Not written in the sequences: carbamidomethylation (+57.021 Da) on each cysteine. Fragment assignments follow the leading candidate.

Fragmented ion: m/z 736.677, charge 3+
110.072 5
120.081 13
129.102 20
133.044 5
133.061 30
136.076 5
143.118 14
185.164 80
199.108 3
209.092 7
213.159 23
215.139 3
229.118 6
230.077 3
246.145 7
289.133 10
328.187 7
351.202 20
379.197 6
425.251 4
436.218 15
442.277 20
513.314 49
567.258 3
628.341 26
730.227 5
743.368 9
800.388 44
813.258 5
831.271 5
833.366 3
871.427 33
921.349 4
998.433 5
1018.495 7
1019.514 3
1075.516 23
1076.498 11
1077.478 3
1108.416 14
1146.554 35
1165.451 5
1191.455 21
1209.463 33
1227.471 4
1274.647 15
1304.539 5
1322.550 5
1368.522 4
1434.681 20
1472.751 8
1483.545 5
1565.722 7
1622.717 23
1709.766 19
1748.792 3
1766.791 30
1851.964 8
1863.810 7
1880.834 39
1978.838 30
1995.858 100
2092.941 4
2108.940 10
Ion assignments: 442.277 [y4] | 513.314 [y5] | 628.341 [y6] | 743.368 [y7] | 800.388 [y8] | 871.427 [y9] | 436.218 [y9 2+] | 1018.495 [y10] | 1075.516 [y11] | 1146.554 [y12] | 1274.647 [y13] | 1434.681 [y14] | 1565.722 [y15] | 1709.766 [y17] | 1766.791 [y18] | 1880.834 [y19] | 1995.858 [y20] | 998.433 [y20 2+] | 2108.940 [y21] | 213.159 [b2] | 328.187 [b3] | 567.258 [b11 2+] | 1863.810 [b19] | 425.251 [y4-NH3] | 1748.792 [y18-H2O] | 1978.838 [y20-NH3] | 185.164 [a2] | 229.118 [internal ID] | 230.077 [internal DN] | 289.133 [internal CK] | 120.081 [immonium F] | 133.044 [immonium C(cam)]
Match: VIDNGSGMCKAGFAGDDAPRAV
Probability: 0.99
Modified residues: only the fixed ones; Chemical formula: C91H146N28O32S2; Monoisotopic mass: 2207.0099 Da; Explained intensity: 70%; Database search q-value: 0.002; From protein: Actin, cytoplasmic 2 (Actg1, P63260); Position in protein: 9-30; Precursor neutral mass: 2207.009 Da

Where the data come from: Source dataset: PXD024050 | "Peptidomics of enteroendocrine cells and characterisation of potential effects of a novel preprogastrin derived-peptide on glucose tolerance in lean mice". The sample comes from Mus musculus. Sample preparation did not include digestion with a protease. Spectrometer: Q Exactive.